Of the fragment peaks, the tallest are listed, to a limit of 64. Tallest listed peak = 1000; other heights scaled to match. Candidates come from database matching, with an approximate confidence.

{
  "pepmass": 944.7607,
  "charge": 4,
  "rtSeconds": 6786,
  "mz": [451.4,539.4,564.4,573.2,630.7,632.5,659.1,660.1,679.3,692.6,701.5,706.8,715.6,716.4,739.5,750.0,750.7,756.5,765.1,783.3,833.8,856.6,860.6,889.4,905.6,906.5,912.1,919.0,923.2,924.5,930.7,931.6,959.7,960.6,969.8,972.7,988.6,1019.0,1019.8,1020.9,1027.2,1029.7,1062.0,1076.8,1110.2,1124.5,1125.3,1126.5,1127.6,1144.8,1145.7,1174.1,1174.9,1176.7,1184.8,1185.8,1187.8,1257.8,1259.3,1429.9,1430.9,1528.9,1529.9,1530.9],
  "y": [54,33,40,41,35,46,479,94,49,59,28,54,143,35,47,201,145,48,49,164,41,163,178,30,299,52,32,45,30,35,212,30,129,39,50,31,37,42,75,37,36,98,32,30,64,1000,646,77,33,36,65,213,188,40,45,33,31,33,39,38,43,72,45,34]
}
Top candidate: (+304.21)-YASIC(+47.98)QQNGIVPIVEPEILPDGDHDLK(+304.21)R
ID confidence: 0.35
Neutral mass: 3775.014 Da
Matched peaks: b2 at 539.4; b9 2+ at 659.1; b4 at 739.5; y17 3+ at 750.0; y12 2+ at 856.6; y14 2+ at 969.8; y5 at 972.7; y15 2+ at 1019.0; y17 2+ at 1124.5; y7 at 1144.8; y18 2+ at 1174.1; b25 2+ at 1528.9

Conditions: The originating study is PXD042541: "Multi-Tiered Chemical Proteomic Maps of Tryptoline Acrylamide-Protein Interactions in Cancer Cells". Species sampled: Homo sapiens. Cleaved with trypsin. The experiment used CID for fragmentation. Fragment tolerance: 0.5 m/z.